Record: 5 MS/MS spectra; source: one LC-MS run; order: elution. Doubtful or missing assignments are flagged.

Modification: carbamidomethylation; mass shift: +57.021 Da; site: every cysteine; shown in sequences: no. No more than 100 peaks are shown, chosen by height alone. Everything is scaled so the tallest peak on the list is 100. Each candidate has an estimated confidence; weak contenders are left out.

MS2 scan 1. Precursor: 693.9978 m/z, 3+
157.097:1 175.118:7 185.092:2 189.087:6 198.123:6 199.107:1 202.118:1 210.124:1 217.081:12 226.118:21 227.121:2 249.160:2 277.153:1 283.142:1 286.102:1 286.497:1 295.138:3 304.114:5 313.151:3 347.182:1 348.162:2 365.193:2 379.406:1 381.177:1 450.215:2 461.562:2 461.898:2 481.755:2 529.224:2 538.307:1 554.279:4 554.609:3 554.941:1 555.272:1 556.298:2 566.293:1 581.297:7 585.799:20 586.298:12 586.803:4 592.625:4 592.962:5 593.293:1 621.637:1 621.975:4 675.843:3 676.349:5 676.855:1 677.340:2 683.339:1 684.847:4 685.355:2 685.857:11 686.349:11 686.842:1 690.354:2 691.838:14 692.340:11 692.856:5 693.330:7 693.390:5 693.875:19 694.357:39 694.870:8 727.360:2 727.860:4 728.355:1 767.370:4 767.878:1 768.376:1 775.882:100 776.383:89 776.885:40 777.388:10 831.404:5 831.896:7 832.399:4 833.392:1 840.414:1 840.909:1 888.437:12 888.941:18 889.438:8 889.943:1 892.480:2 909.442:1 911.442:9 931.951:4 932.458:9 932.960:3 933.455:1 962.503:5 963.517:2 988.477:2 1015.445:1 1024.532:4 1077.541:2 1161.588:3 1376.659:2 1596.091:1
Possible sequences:
- SESPQPAPDWGSQRPFHR with an M+1 precursor [90%]
Modifications: none; Monoisotopic mass: 2077.9718 Da; Explained intensity: 69%; Backbone bonds with an ion: 8 of 17
Peak assignments: int SP-CO at 157.097 | y_1 at 175.118 | int SP at 185.092 | a_2 at 189.087 | int PQ-CO at 198.123 | b_2 at 217.081 | int PQ at 226.118 | int PQ M+1 at 227.121 | b_3-H2O at 286.102 | int SPQ-H2O at 295.138 | b_3 at 304.114 | int SPQ at 313.151 | int PAPD at 381.177 | b_5 at 529.224 | y_4 at 556.298 | y_9++ at 585.799 | y_9++ M+1 at 586.298 | y_9++ M+2 at 586.803 | y_15+++ at 592.625 | y_15+++ M+1 at 592.962 | y_15+++ M+2 at 593.293 | y_16+++ at 621.637 | y_16+++ M+1 at 621.975 | y_11++ at 691.838 | y_11++ M+1 at 692.340 | y_12++ at 727.360 | y_12++ M+1 at 727.860 | y_12++ M+2 at 728.355 | y_13-NH3++ at 767.370 | y_13-NH3++ M+1 at 767.878 | y_13-NH3++ M+2 at 768.376 | y_13++ at 775.882 | y_13++ M+1 at 776.383 | y_13++ M+2 at 776.885 | y_13++ M+3 at 777.388 | y_14-NH3++ at 831.404 | y_15++ at 888.437 | y_15++ M+1 at 888.941 | y_15++ M+2 at 889.438 | y_15++ M+3 at 889.943 | y_16++ at 931.951 | y_16++ M+1 at 932.458 | y_16++ M+2 at 932.960 | y_16++ M+3 at 933.455
Probably mixed in: QVHIGQLYSTDK, charge 2, m/z 694.86; its peaks: b_3 at 365.193 | y_4 at 450.215 | y_8 at 911.442 | y_9 at 1024.532 | y_10 at 1161.588

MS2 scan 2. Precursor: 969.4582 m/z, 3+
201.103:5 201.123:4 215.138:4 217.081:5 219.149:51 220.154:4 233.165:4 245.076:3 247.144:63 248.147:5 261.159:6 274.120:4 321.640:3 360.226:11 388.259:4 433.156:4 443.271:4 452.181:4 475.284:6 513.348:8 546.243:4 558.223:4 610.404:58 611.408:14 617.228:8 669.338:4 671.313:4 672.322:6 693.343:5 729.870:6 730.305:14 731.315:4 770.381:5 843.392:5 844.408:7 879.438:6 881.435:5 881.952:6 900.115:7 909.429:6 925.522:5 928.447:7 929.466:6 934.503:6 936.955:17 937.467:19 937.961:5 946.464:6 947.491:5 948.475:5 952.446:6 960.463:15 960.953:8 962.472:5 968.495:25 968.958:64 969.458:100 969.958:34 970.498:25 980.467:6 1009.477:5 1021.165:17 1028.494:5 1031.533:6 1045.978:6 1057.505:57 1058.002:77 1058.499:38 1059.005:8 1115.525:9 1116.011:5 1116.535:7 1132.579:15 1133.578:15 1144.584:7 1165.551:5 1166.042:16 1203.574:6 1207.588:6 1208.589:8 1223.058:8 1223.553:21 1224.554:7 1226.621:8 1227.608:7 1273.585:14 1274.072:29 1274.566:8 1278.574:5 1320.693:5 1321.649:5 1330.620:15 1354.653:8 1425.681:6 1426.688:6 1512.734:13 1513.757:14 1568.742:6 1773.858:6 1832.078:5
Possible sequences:
- VFLTDTDPNENFSAQGEDEWPPLRK with an M+1 precursor [65%]
- VFLTDTDPNEN[+0.9840]FSAQGEDEWPPLRK [15%]
- VFLTDTDPN[+0.9840]ENFSAQGEDEWPPLRK [10%]
Peak assignments, assuming the first: int LT at 215.138 | int TD at 217.081 | a_2 at 219.149 | a_2 M+1 at 220.154 | int FL-CO at 233.165 | int ED at 245.076 | b_2 at 247.144 | b_2 M+1 at 248.147 | int FL at 261.159 | b_3 at 360.226 | int TDTD at 433.156 | b_4-H2O at 443.271 | y_4 at 513.348 | y_5 at 610.404 | y_5 M+1 at 611.408 | y_11-NH3++ at 669.338 | y_7 at 925.522 | y_18++ at 1057.505 | y_18++ M+1 at 1058.002 | y_18++ M+2 at 1058.499 | y_18++ M+3 at 1059.005 | y_20++ at 1165.551 | y_10-H2O at 1208.589 | y_21++ at 1223.058 | y_21++ M+1 at 1223.553 | y_10 at 1226.621 | y_22++ at 1273.585 | y_11 at 1354.653 | y_13 at 1512.734 | y_15 at 1773.858

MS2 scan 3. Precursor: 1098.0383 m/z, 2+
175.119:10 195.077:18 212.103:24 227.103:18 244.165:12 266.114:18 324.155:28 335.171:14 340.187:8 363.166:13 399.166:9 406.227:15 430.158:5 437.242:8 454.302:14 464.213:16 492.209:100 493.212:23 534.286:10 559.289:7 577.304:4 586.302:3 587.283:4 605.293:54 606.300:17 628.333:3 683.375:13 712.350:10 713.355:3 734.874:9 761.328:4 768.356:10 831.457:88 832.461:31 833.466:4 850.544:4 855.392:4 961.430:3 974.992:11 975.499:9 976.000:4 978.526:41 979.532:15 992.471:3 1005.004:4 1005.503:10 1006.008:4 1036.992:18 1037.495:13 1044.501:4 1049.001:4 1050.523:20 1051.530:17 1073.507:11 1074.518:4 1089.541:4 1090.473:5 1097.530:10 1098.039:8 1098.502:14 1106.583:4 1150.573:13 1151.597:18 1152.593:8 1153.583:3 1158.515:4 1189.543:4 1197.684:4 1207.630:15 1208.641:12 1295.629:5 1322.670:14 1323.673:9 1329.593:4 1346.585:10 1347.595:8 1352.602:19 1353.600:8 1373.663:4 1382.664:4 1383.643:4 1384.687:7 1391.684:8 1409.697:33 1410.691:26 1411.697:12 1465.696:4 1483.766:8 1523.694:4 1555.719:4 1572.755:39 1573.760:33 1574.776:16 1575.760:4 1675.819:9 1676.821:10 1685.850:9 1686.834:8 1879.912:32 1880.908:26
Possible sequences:
- QGPPEIYSDTQFPSLQSTAK with an M+1 precursor [60%]
- Q[+0.9840]GPPEIYSDTQFPSLQSTAK [30%]
The 1 Da shift has two readings: isotope or deamidation.
Peak assignments, assuming the first: int PE at 227.103 | b_3-NH3 at 266.114 | int PPE at 324.155 | int PEI at 340.187 | b_4-NH3 at 363.166 | y_4 at 406.227 | int PPEI at 437.242 | b_5-NH3 at 492.209 | b_5-NH3 M+1 at 493.212 | y_5 at 534.286 | b_6-NH3 at 605.293 | b_6-NH3 M+1 at 606.300 | b_7-NH3 at 768.356 | y_8 at 831.457 | y_8 M+1 at 832.461 | y_8 M+2 at 833.466 | b_8-NH3 at 855.392 | y_9 at 978.526 | y_9 M+1 at 979.532 | y_18++ at 1005.004 | y_18++ M+1 at 1005.503 | y_18++ M+2 at 1006.008 | y_10-NH3 at 1089.541 | precursor++ at 1097.530 | precursor++ M+1 at 1098.039 | y_10 at 1106.583 | y_11 at 1207.630 | y_11 M+1 at 1208.641 | y_12 at 1322.670 | y_12 M+1 at 1323.673 | b_12-NH3 at 1346.585 | b_12-NH3 M+1 at 1347.595 | y_13-H2O at 1391.684 | y_13 at 1409.697 | y_13 M+1 at 1410.691 | y_13 M+2 at 1411.697 | y_14-NH3 at 1555.719 | y_14 at 1572.755 | y_14 M+1 at 1573.760 | y_14 M+2 at 1574.776 | y_15 at 1685.850

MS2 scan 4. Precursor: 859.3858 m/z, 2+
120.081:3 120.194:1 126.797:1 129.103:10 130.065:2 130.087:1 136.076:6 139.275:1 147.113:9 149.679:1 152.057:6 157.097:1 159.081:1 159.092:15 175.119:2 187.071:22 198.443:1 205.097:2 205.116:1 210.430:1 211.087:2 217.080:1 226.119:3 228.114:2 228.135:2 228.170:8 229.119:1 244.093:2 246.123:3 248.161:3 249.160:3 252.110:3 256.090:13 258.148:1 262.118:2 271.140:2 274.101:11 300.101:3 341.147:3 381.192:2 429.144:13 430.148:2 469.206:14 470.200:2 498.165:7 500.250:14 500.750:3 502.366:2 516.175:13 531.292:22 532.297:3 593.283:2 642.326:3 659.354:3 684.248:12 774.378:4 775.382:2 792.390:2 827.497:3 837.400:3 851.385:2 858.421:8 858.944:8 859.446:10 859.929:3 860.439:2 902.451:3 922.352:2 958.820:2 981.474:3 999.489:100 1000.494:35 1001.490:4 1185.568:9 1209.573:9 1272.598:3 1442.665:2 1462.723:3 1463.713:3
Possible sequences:
- CVGESWPQDQPWTK [99%]
Modifications: only the fixed ones; Monoisotopic mass: 1716.7566 Da; Explained intensity: 59%; Backbone bonds with an ion: 8 of 13
Peak assignments: y_1-H2O at 129.103 | y_1-NH3 at 130.087 | y_1 at 147.113 | int VG at 157.097 | immonium W at 159.092 | int GE at 187.071 | int ES at 217.080 | int PQ at 226.119 | int QD at 244.093 | y_2 at 248.161 | int PQD at 341.147 | int PQDQ at 469.206 | y_8++ at 500.250 | y_8++ M+1 at 500.750 | y_4 at 531.292 | y_4 M+1 at 532.297 | y_9++ at 593.283 | y_5-NH3 at 642.326 | y_5 at 659.354 | y_6 at 774.378 | y_6 M+1 at 775.382 | y_8-H2O at 981.474 | y_8 at 999.489 | y_8 M+1 at 1000.494 | y_8 M+2 at 1001.490 | y_9 at 1185.568 | y_10 at 1272.598

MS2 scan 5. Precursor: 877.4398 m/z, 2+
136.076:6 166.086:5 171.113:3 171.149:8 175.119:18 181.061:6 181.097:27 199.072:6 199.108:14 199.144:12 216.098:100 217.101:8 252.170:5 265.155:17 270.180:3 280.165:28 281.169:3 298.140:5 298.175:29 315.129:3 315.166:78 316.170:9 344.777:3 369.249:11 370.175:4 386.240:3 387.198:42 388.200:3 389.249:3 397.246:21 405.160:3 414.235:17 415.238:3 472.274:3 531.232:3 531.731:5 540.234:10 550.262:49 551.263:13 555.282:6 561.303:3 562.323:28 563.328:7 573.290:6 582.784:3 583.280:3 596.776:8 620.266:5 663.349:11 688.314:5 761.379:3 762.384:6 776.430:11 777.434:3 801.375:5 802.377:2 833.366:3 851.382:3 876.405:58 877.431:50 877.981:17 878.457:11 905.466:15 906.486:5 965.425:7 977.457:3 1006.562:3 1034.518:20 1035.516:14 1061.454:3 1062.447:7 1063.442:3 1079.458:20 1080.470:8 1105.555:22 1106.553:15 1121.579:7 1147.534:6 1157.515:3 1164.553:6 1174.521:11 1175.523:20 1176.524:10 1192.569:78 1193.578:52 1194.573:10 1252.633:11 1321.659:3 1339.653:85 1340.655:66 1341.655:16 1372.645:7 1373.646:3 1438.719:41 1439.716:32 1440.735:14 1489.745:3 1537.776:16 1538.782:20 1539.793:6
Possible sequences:
- SQVVFSAEELIYPDR with an M+1 precursor [90%]
Modifications: none; Monoisotopic mass: 1751.8730 Da; Explained intensity: 52%; Backbone bonds with an ion: 12 of 14
Peak assignments: immonium Y at 136.076 | int VV-CO at 171.149 | y_1 at 175.119 | b_2-NH3 at 199.072 | int VV at 199.144 | b_2 at 216.098 | b_2 M+1 at 217.101 | b_3-NH3 at 298.140 | b_3 at 315.166 | b_3 M+1 at 316.170 | y_3-NH3 at 370.175 | a_4 at 386.240 | y_3 at 387.198 | y_3 M+1 at 388.200 | b_4 at 414.235 | b_4 M+1 at 415.238 | y_4 at 550.262 | y_4 M+1 at 551.263 | b_5 at 561.303 | y_5 at 663.349 | y_6 at 776.430 | y_6 M+1 at 777.434 | y_7 at 905.466 | b_9 at 977.457 | y_8 at 1034.518 | y_8 M+1 at 1035.516 | y_9 at 1105.555 | y_9 M+1 at 1106.553 | y_11 at 1339.653 | y_11 M+1 at 1340.655 | y_11 M+2 at 1341.655 | y_12 at 1438.719 | y_12 M+1 at 1439.716 | y_13 at 1537.776 | y_13 M+1 at 1538.782 | y_13 M+2 at 1539.793

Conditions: The sample was obtained from Homo sapiens. Precursor fragmentation: HCD.